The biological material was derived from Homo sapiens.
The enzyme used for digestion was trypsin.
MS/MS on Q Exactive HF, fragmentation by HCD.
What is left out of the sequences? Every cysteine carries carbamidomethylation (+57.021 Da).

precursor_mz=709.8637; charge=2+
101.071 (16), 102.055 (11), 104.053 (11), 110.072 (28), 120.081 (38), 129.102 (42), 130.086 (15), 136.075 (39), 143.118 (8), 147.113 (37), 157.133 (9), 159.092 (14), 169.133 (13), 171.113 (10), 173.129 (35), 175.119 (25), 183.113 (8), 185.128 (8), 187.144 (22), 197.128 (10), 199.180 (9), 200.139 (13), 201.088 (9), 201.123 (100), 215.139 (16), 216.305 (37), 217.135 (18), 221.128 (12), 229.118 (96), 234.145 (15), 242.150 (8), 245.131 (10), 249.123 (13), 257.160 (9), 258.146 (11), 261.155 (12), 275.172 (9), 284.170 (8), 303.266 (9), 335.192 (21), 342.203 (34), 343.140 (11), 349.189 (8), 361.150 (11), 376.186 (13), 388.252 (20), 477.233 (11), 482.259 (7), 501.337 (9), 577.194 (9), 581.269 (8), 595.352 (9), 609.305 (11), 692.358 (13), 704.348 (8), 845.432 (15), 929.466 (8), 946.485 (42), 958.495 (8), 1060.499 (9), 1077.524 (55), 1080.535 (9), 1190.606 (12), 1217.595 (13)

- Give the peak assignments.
  y1 +K 147.113, y2 +Q 275.172, y3 +L 388.252, y4 +I 501.337, y7 +NDD 845.432, y8 +T 946.485, y9 +M 1077.524, y10 +I 1190.606, b2 +DL 229.118, b3 +I 342.203, y1-18 129.102, y1-17 130.086, y2-18 257.160, y2-17 258.146, y8-17 929.466, y9-17 1060.499, a2 201.123, internal IM-28 217.135, internal LQ 242.150, internal IM 245.131, immonium Q 101.071, immonium M 104.053

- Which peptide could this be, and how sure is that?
  DLIMTNDDILQK
Chance of being right: 0.99